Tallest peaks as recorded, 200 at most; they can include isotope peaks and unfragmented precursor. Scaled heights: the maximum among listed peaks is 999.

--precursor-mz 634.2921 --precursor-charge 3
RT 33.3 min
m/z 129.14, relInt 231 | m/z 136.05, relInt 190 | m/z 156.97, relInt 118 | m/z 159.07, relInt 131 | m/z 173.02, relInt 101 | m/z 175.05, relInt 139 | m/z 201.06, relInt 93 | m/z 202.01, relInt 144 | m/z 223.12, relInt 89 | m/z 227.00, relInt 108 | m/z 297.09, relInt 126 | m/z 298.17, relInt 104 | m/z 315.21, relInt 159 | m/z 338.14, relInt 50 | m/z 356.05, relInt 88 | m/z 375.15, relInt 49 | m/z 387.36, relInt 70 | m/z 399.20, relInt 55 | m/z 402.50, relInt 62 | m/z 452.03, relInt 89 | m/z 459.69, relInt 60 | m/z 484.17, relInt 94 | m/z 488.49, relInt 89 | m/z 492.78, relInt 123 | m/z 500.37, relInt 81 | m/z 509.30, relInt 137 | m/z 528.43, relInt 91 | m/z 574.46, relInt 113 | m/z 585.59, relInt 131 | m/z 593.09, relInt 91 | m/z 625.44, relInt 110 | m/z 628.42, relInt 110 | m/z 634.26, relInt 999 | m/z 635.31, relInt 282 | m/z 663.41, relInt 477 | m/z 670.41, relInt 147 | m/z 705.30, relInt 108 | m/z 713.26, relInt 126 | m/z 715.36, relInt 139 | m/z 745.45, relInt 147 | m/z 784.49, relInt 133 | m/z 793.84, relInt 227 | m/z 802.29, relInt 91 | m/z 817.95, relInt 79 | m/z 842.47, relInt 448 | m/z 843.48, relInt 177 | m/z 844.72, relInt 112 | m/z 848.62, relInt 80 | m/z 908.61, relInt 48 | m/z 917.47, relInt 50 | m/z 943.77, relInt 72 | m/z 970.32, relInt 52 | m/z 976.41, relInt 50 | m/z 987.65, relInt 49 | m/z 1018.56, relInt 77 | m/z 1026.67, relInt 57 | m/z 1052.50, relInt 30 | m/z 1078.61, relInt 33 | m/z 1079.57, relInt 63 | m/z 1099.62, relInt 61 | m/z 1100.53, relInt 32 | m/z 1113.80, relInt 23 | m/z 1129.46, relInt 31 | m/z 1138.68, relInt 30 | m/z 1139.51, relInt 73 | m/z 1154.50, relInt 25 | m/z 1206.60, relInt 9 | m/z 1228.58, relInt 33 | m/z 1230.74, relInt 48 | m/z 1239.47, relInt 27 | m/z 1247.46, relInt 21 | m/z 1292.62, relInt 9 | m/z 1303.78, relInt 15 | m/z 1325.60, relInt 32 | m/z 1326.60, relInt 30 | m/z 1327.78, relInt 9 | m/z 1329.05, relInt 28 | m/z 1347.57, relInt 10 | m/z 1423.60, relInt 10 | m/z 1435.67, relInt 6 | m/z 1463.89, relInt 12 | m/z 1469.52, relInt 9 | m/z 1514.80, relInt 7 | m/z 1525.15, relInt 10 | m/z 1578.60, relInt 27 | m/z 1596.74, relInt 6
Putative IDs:
#1 NSIASCPEEQPHVGNYR | confident, 99%
Modified residues: none; Monoisotopic mass: 1899.8534 Da; Precursor error: +0.6 ppm; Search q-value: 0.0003; Protein: MAP/microtubule affinity-regulating kinase 4 (Mark4, Q8CIP4); Residues: 44-60; Protein's organism: Mus musculus; Neutral mass: 1899.854 Da; Residues whose order the peaks leave open: N1-S2, A4-C6, E9-Q10, H12-V13, G14-N15
Identified fragments: 136.05 is Imm-Y; 175.05 is y1; 202.01 is b2; 315.21 is b3; 338.14 is y2; 509.30 is y4; 628.42 is p-H2O³⁺; 663.41 is y11²⁺; 745.45 is y6; 793.84 is y14²⁺; 802.29 is b8; 842.47 is y7; 843.48 is y7 M+1; 1099.62 is y9; 1100.53 is y9 M+1; 1139.51 is b11-NH3; 1228.58 is y10; 1325.60 is y11; 1326.60 is y11 M+1

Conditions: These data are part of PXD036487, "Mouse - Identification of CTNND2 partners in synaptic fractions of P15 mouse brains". The sample derives from Mus musculus. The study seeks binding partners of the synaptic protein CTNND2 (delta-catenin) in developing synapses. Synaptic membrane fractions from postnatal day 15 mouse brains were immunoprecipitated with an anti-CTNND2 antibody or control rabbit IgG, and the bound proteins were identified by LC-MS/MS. The sample: strain: Swiss; material: brain synaptic membrane fraction; time: postnatal day 15. The digesting enzyme was trypsin. Acquisition details: instrument Orbitrap Fusion, fragmentation HCD. Low-resolution MS/MS; allow 0.5 m/z on fragment masses.